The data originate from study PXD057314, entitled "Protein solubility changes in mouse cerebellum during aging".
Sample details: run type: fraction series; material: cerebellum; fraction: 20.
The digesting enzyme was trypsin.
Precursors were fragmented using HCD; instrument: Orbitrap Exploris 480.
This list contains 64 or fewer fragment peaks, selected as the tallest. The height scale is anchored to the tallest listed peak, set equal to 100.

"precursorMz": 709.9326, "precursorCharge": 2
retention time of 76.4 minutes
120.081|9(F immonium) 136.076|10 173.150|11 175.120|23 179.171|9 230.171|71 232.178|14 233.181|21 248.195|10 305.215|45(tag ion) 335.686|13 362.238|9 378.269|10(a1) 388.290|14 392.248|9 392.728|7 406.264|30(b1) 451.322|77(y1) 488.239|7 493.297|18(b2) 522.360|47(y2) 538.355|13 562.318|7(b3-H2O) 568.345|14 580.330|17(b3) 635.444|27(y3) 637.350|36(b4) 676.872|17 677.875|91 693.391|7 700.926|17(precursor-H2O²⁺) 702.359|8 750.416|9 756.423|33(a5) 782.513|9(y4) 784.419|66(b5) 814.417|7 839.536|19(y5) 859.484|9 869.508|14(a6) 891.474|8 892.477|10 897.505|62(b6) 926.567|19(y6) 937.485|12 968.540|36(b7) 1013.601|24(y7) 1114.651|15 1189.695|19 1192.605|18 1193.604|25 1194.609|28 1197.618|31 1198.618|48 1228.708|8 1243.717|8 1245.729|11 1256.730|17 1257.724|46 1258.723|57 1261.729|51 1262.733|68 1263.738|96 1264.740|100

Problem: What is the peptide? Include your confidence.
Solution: [TMTpro]-TSSGFLAK[TMTpro]
Est. probability: 0.99
Not ruled out: n/a

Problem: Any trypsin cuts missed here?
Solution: The peptide contains none.

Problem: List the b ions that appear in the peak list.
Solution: b1, b2, b3, b4, b5, b6 and b7.

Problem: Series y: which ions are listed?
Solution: y1, y2, y3, y4, y5, y6 and y7.

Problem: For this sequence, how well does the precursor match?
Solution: Against the calculated m/z of 709.9286, the error is +5.7 ppm.